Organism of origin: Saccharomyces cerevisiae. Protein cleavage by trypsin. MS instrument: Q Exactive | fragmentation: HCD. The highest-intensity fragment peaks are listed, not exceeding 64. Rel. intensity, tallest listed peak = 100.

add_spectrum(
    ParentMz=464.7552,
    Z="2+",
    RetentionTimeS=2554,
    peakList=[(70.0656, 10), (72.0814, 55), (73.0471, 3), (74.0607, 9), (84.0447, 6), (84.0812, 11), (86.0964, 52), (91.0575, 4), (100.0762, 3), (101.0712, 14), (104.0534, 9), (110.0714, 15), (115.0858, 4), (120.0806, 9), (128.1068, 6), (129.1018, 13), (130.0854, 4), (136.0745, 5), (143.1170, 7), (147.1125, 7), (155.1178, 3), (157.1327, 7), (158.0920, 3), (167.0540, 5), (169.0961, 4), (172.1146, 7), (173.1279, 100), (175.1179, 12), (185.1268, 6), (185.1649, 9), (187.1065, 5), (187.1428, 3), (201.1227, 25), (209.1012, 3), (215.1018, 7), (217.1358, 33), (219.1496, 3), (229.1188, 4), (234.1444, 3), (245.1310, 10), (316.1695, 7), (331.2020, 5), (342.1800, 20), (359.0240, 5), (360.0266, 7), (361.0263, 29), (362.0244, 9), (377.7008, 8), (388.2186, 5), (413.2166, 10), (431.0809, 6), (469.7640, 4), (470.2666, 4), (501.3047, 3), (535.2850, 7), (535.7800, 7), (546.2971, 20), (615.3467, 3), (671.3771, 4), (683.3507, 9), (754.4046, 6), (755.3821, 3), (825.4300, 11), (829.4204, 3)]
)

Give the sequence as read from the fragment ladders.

Given a precursor m/z of 464.7552 and a charge of 2+, the neutral mass equals 927.496 Da.

y ladder, read from the C-terminal end, beginning with water plus a proton (19.018):
y1 147.1125: +128.0947 = K
y2 234.1444: +87.0319 = S
y3 331.2020: +97.0576 = P
y4 388.2186: +57.0166 = G
y5 501.3047: +113.0861 = L/I
y6 615.3467: +114.0420 = N
Beyond the last y ion, up to the whole peptide (MH+): 313.16 = a stretch that the mass alone does not identify

Together the steps give <gap 313.16>NLGPSK, with each open stretch written as its mass. Each L may be isoleucine.

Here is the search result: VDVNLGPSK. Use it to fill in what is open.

Gap 313.16 -> VDV (313.164)
The peptide's calculated mass is 927.503 Da.

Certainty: very strong
Annotated peaks:
| m/z | ion |
|---|---|
| 70.07 | imm. P |
| 72.08 | imm. V |
| 84.08 | imm. K-NH3 |
| 86.10 | imm. L/I |
| 129.10 | y1-H2O |
| 130.09 | y1-NH3 |
| 147.11 | y1 |
| 187.11 | a2 |
| 215.10 | b2 |
| 234.14 | y2 |
| 331.20 | y3 |
| 388.22 | y4 |
| 501.30 | y5 |
| 615.35 | y6 |